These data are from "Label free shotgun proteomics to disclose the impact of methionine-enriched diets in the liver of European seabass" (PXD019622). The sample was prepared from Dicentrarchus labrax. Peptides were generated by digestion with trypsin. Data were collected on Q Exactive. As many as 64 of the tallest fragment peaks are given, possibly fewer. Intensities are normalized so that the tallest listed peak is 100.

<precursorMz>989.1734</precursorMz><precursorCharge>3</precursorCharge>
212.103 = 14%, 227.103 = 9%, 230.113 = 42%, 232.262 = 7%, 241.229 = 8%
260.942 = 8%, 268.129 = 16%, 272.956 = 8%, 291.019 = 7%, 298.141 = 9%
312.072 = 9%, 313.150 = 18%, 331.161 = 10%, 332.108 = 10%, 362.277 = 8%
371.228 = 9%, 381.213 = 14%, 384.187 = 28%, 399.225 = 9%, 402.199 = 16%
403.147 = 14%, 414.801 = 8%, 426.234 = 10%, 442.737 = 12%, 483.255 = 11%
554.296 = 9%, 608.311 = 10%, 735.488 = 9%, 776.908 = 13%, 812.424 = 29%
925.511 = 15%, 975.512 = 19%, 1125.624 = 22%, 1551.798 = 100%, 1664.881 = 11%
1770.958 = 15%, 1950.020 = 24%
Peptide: TQTAVASEDIPTSLPEAESLLAQHESIK
P(correct): 90%
Alternative assignments: none
Molecular formula: C127H209N33O48
Precursor error: +1.9 ppm
Explained intensity: 71%
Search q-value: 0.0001
Protein: Spectrin beta chain (sptbn2, A0A8C4DBY1)
Species: Dicentrarchus labrax
Neutral mass: 2964.498 Da
Residues the ladder does not order: T1-Q2, V5-I10, P11-S13, P15-E18, S19-L20, A22-K28
Peak assignments:
1551.798,y14
230.113,b2
812.424,y7
384.187,b4-H2O
1950.020,y18
1125.624,y10
975.512,y18 2+
313.150,b3-H2O
402.199,b4
925.511,y8
212.103,b2-H2O
403.147,ASED internal
1664.881,y15
483.255,b5-H2O
331.161,b3
332.108,SED internal
227.103,PE internal
554.296,b6-H2O
298.141,PEA internal
399.225,IPTS internal